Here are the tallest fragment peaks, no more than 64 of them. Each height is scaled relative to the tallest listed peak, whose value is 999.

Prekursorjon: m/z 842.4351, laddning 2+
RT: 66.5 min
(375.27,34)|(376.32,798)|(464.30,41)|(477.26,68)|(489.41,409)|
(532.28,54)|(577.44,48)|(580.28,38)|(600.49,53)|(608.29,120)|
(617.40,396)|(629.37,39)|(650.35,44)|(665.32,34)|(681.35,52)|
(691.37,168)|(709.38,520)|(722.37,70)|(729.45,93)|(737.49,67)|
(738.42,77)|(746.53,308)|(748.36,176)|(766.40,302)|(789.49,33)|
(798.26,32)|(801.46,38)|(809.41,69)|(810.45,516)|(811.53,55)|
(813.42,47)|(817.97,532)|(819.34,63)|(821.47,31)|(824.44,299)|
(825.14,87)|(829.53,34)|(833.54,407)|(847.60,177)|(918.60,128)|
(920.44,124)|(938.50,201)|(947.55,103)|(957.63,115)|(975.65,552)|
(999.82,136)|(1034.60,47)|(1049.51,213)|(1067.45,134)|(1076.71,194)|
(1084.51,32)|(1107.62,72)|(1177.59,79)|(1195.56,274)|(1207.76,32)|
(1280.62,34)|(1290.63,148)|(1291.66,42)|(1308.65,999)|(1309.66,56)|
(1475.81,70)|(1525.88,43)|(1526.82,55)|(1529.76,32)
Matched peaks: 376.32 [y1]; 464.30 [b2]; 577.44 [b3]; 650.35 [y4]; 709.38 [a4]; 737.49 [b4]; 833.54 [precursor-H2O²⁺]; 947.55 [y7]; 1034.60 [b7]; 1107.62 [y8]; 1280.62 [a10]; 1290.63 [b10-H2O]; 1291.66 [b10-H2O isotope]; 1308.65 [b10]; 1309.66 [b10 isotope]
Leading candidate: (+229.16)-SFIC(+57.02)PAEGC(+57.02)GK(+229.16)
Reliability: weak
Observed mass: 1682.856 Da

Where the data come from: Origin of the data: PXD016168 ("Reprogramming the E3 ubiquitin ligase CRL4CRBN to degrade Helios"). The biological source of the sample is Homo sapiens. The sample: run type: fraction series; strain: Jurkat; material: cells; health: T-cell acute lymphoblastic leukemia cell line; time: 4 hours; tmt channels: vehicle (DMSO) x3, ALV1 1 µM, ALV2 1 µM; fraction: 9. Peptides were generated by digestion with trypsin. Instrument: Orbitrap Fusion Lumos, CID. Low-resolution MS/MS; allow 0.5 m/z on fragment masses.